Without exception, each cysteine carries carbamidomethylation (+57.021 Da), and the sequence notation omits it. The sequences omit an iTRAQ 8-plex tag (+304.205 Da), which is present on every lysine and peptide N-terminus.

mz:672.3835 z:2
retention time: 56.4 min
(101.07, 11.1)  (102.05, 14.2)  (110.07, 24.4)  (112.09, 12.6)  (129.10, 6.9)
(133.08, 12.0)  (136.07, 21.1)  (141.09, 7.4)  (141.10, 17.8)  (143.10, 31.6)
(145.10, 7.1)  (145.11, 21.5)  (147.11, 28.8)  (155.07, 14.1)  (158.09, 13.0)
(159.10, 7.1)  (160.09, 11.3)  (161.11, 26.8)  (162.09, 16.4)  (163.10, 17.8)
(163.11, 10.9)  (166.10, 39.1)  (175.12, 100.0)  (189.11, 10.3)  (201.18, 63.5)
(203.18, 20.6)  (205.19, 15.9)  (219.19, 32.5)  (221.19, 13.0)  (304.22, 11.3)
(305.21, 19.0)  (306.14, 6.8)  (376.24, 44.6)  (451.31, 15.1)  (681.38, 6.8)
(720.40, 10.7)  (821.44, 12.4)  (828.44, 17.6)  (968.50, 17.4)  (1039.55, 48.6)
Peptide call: AFTGFIVER (prob. 99%)
Modified residues: only the fixed ones; Monoisotopic mass: 1342.7552 Da; Mass error: -2.0 ppm; Matched intensity: 33%; Backbone bonds with an ion: 6 of 8; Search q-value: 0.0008
Fragment ions: imm(E) = 102.05, imm(R-17) = 112.09, y1-17 = 158.09, y1 = 175.12, tag ion = 305.21, internal FTG = 306.14, b1 = 376.24, b4 = 681.38, y6 = 720.40, y7 = 821.44, b5 = 828.44, y8 = 968.50

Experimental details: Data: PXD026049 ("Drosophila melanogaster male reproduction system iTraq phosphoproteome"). The sample material stems from Drosophila melanogaster. Experimental condition: material: male reproductive system (testis, accessory gland, ejaculatory duct, ejaculatory bulb); extract: TiO2 phosphopeptide enrichment; mixed conditions: Wolbachia wMel-infected and uninfected males, 3 replicates each. Cleavage enzyme: trypsin. Acquired on Q Exactive HF with HCD.